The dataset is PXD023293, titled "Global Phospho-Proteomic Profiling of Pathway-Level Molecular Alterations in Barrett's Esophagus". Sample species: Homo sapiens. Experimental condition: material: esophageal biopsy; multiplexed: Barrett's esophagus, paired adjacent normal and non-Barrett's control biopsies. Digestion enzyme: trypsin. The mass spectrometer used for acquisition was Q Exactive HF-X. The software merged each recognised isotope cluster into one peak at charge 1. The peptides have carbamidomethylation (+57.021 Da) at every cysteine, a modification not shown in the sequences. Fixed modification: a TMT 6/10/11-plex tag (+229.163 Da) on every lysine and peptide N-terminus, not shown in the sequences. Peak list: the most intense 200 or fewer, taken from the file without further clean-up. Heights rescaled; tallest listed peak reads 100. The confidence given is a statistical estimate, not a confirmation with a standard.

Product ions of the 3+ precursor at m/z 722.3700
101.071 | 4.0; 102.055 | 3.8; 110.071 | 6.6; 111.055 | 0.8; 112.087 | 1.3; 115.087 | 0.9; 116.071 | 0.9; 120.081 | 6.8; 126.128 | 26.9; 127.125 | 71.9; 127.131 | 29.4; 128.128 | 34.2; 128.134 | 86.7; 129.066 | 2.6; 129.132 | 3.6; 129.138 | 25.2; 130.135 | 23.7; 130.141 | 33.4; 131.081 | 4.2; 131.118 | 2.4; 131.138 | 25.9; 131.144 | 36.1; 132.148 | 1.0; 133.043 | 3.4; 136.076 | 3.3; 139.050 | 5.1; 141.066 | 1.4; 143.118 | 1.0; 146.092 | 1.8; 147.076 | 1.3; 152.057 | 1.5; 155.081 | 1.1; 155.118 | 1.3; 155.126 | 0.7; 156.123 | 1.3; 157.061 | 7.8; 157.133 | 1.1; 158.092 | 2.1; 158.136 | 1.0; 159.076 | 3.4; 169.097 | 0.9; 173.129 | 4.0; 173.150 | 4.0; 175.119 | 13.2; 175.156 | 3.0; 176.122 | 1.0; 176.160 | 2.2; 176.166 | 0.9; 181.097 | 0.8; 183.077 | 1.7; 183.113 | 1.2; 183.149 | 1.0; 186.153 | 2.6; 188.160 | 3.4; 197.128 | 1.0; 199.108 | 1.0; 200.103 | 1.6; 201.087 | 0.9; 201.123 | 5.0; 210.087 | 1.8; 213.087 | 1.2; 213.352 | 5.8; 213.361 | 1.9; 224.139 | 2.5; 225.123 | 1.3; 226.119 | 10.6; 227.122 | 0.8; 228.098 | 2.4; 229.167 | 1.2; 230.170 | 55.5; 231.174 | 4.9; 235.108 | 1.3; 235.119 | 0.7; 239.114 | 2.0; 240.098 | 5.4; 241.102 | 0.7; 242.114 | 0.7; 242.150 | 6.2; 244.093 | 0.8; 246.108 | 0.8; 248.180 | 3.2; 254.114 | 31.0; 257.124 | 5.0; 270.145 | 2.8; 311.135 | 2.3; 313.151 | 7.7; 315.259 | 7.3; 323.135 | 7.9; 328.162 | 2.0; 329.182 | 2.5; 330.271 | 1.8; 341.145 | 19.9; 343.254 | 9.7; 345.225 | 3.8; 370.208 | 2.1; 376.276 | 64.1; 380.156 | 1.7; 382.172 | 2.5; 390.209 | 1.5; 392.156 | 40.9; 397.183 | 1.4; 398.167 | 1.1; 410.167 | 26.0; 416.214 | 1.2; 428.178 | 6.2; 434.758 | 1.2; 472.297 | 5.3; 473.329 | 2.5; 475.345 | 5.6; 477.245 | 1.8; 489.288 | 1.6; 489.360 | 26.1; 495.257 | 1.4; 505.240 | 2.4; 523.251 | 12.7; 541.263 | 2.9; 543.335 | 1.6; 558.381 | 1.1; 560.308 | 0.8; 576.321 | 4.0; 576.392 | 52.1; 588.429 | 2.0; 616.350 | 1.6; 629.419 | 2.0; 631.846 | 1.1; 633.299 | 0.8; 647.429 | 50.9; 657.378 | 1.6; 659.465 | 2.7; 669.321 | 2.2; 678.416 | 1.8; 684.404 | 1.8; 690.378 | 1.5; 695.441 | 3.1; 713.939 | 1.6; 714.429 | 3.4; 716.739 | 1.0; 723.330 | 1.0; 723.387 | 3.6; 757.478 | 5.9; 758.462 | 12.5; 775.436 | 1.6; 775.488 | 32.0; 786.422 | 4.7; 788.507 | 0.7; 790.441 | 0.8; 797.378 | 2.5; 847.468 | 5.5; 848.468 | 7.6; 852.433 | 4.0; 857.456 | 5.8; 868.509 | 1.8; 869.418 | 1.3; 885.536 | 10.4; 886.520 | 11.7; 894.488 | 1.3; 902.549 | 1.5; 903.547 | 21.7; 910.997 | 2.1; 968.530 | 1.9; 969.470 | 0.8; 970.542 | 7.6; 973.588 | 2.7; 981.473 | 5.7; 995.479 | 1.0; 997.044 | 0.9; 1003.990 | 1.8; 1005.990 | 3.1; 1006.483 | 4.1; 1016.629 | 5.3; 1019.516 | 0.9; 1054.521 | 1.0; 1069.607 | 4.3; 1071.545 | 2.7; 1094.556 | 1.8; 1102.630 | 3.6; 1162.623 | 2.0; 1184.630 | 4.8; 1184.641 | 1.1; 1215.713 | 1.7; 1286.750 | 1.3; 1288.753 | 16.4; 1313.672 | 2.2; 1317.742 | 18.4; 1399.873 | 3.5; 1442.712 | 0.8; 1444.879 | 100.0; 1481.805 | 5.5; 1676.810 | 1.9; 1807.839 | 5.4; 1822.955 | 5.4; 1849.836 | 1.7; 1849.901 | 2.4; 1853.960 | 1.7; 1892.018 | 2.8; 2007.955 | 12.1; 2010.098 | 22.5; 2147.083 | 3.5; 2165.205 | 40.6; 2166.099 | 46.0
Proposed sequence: STASFEELCSEYRK
ID confidence: 0.90
Elemental formula: C88[13C]8H151N21[15N]2O31S; Monoisotopic mass: 2164.0876 Da; Precursor error: +0.3 ppm; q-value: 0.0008; Protein's organism: Homo sapiens; Order not fixed by the main ion series: S1-A3, C9-E11, Y12-R13
Identified fragments: 102.055 imm(E), 112.087 imm(R-NH3), 120.081 imm(F), 126.128 reporter, 127.125 reporter, 127.131 reporter, 128.128 reporter, 128.134 reporter, 129.132 reporter, 129.138 reporter, 130.135 reporter, 130.141 reporter, 131.138 reporter, 131.144 reporter, 132.148 reporter iso1, 133.043 imm(C(cam)), 136.076 imm(Y), 230.170 cleaved tag, 231.174 cleaved tag iso1, 376.276 y1, 489.288 b3, 576.321 b4, 678.416 y3-NH3, 695.441 y3, 852.433 b6, 894.488 y5-NH3, 981.473 b7, 1054.521 y6-NH3, 1071.545 y6, 1094.556 b8, 1184.630 y7, 1313.672 y8, 1442.712 y9, 1676.810 y11